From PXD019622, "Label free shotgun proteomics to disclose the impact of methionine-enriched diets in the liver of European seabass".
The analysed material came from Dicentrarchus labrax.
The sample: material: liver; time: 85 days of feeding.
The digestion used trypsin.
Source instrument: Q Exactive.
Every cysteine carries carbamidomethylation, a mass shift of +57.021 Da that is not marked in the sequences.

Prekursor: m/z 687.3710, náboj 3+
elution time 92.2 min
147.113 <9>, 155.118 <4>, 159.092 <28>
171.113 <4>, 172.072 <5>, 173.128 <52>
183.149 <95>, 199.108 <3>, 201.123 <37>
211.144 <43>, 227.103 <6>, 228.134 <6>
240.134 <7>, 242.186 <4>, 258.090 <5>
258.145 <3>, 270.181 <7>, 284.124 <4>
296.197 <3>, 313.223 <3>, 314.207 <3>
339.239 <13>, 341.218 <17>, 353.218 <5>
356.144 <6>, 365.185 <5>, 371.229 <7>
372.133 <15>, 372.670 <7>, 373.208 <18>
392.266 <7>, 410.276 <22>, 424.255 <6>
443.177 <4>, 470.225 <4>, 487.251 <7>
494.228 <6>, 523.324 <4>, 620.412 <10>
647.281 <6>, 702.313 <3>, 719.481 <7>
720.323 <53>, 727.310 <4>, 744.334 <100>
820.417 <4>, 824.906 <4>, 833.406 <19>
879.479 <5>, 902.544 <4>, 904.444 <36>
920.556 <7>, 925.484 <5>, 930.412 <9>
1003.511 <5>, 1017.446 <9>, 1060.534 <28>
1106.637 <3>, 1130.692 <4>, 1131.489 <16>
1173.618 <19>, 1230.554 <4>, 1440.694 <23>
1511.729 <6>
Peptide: PLPLKAPLVNSWPCNPEK, almost certain
Molecular formula: C95H150N24O25S
Monoisotopic mass: 2059.0925 Da
Error: -0.6 ppm
Backbone bonds with an ion: 13 of 17
Species: Dicentrarchus labrax
Residues whose order the peaks leave open: P1-L2, P3-L4, P7-L8, P16-E17
Peak annotations: {"y1 +K": 147.113, "y3 +PE": 373.208, "y4 +N": 487.251, "y5 +C": 647.281, "y6 +P": 744.334, "y6++": 372.670, "y7 +W": 930.412, "y8 +S": 1017.446, "y9 +N": 1131.489, "y10 +V": 1230.554, "y12 +PL": 1440.694, "y13 +A": 1511.729, "y14++ +K": 820.417, "y16++ +PL": 925.484, "b2 +PL": 211.144, "b6": 620.412, "b11": 1130.692, "y2-H2O": 258.145, "y4-NH3": 470.225, "y6-NH3": 727.310, "a2": 183.149, "internal PE-CO": 199.108, "internal PE": 227.103, "internal LK": 242.186, "internal PC": 258.090, "internal LKA": 313.223, "internal PLK": 339.239, "internal PCN": 372.133, "internal PLKA": 410.276, "internal PLVN": 424.255, "W immonium": 159.092}